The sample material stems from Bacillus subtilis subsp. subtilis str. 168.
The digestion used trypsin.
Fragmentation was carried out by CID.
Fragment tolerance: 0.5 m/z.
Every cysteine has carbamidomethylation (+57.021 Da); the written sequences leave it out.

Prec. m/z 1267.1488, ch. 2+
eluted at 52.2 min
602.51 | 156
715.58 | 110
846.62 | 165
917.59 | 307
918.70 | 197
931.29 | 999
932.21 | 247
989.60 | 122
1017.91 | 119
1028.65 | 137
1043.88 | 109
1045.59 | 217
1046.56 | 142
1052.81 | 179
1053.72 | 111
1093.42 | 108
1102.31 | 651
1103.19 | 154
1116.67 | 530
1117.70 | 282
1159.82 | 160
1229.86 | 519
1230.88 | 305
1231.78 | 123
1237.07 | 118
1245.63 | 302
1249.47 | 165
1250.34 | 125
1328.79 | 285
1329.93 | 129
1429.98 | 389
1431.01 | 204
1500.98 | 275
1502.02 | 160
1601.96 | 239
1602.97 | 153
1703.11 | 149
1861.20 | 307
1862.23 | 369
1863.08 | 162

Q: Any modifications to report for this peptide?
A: No, there is none to report.

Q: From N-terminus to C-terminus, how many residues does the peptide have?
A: The peptide has 25 residues.

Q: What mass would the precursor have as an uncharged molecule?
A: Take the m/z, subtract 1.00728, multiply what remains by 2, and you get 2532.283 Da.

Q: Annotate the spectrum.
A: 602.51 y5; 715.58 y6; 846.62 y7; 917.59 y8; 1045.59 y9; 1116.67 y10; 1229.86 y11; 1328.79 y12; 1429.98 y13; 1500.98 y14; 1601.96 y15; 1703.11 y16; 1861.20 y18; 931.29 y18^2+; 1052.81 y21^2+; 1102.31 y22^2+; 1159.82 y23^2+; 1028.65 y9-NH3; 1043.88 y21-H2O^2+; 918.70 y8 iso1; 1046.56 y9 iso1; 1117.70 y10 iso1; 1230.88 y11 iso1; 1329.93 y12 iso1; 1431.01 y13 iso1; 1502.02 y14 iso1; 1602.97 y15 iso1; 1862.23 y18 iso1

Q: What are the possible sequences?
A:
1. TNDVAGDGTTTATVLAQAMIREGLK, very high

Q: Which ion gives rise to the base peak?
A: m/z 931.29, ion y18^2+, the last 18 residues (GTTTATVLAQAMIREGLK), charge 2+.